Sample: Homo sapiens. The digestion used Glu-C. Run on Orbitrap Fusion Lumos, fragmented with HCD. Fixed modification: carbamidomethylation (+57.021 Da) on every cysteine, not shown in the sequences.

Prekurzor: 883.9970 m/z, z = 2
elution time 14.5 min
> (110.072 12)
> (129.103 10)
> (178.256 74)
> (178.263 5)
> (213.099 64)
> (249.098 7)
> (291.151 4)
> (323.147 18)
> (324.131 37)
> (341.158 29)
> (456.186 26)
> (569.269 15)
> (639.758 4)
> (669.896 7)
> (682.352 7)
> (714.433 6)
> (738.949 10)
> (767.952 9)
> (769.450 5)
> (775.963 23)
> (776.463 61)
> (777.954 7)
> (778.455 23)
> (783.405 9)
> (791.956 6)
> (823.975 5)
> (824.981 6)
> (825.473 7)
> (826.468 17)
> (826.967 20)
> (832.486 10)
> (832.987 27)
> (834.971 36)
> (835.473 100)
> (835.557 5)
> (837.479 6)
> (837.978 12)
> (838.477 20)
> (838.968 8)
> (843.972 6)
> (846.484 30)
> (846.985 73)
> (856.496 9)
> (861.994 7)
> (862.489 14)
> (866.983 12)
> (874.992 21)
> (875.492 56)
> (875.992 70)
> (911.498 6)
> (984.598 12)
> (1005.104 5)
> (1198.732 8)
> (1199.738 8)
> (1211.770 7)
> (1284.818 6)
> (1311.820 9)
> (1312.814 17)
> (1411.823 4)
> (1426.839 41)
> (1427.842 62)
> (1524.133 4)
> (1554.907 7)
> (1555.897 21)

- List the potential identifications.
  TDIKRNKKTLLDQHG
Reliability: almost certain

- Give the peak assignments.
  y2 (213.099), y3 (341.158), y4 (456.186), y5 (569.269), y6 (682.352), y7 (783.405), y8 (911.498), y13 2+ (775.963), b7 (856.496), b8 (984.598), b10 (1198.732), b11 (1311.820), b12 (1426.839), b13 (1554.907), b13 2+ (777.954), b14 2+ (846.484), y3-H2O (323.147), y3-NH3 (324.131), b14-H2O 2+ (837.479), b14-NH3 2+ (837.978), precursor-H2O 2+ (874.992), precursor-NH3 2+ (875.492), imm. H (110.072), b14-NH3 2+ M+1 (838.477), precursor-NH3 2+ M+1 (875.992), b10 M+1 (1199.738), b12 M+1 (1427.842)

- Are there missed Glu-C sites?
  No missed sites.

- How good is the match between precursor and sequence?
  The calculated m/z comes out at 883.9972, for an error of -0.2 ppm.

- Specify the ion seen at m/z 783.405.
  Assignment for m/z 783.405: y7, i.e. the last 7 residues (TLLDQHG), charge 1+.

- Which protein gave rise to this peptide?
  Protein LLP homolog (LLPH, Q9BRT6), residues 77 to 91.